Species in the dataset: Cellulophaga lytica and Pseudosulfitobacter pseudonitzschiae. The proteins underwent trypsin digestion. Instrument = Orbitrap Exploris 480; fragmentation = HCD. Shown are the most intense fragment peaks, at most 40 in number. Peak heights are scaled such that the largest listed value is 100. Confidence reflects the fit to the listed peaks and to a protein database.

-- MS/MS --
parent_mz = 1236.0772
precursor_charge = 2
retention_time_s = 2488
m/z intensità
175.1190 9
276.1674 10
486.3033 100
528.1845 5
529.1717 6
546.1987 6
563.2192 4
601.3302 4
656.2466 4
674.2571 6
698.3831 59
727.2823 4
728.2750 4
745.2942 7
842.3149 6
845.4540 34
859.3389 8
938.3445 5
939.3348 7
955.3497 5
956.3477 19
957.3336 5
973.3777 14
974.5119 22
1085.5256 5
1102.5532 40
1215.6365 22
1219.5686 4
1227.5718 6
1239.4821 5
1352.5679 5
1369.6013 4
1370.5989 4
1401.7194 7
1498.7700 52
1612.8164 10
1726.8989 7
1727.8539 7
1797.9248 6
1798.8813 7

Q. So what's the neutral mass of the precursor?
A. (m/z − 1.00728) × 2 = 2470.140 Da.

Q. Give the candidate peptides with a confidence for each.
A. GMGDGQQANNPWLQEFPDPITR (very strong, 99%)

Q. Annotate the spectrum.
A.
y1 175.12
y2 276.17
y4 486.30
b6-H2O 528.18
b6-NH3 529.17
b6 546.20
y5 601.33
b7-H2O 656.25
b7 674.26
y6 698.38
b8-H2O 727.28
b8-NH3 728.28
b8 745.29
b9-NH3 842.31
y7 845.45
b9 859.34
b10-NH3 956.35
b10 973.38
y9-NH3 1085.53
y9 1102.55
y10 1215.64
parent-NH3++ 1227.57
b12-NH3 1239.48
b13-NH3 1352.57
b13 1369.60
b13 M+1 1370.60
y11 1401.72
y12 1498.77
y13 1612.82

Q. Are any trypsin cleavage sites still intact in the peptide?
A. None present.